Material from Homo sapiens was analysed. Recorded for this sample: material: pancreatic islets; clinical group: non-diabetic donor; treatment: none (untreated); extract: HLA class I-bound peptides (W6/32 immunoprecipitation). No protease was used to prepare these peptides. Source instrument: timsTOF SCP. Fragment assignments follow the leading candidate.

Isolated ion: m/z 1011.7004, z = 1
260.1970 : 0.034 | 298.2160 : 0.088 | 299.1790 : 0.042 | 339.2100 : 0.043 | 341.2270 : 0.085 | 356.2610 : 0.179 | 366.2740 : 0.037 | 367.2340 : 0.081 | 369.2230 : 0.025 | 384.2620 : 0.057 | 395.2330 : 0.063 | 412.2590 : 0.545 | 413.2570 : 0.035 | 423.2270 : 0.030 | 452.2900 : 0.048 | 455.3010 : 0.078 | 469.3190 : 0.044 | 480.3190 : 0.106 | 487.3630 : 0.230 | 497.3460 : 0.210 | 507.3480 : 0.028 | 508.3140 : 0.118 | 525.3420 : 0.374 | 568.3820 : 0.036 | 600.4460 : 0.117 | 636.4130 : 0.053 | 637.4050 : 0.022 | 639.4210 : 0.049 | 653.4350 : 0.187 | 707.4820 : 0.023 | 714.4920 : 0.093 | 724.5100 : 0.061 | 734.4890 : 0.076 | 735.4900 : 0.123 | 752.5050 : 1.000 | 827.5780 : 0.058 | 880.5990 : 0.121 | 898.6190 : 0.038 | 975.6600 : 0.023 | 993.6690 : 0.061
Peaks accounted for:
b_7: 752.5050
b_4: 412.2590
b_5: 525.3420
y_4: 487.3630
a_5: 497.3460
b_6: 653.4350
b_7-17: 735.4900
b_8: 880.5990
b_5-17: 508.3140
y_5: 600.4460
y_6: 714.4920
b_3: 298.2160
int NIKV: 455.3010
b_7-18: 734.4890
b_4-17: 395.2330
a_7: 724.5100
precursor-18: 993.6690
y_7: 827.5780
a_4: 384.2620
b_6-17: 636.4130
int LNIK: 469.3190
b_4 M+1: 413.2570
y_2: 260.1970
First choice: ALLNIKVKL [0.99]
Modified residues: none | Precursor mass error: +7.8 ppm | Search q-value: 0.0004 | Precursor neutral mass: 1010.693 Da | Residues the ladder does not order: A1-L2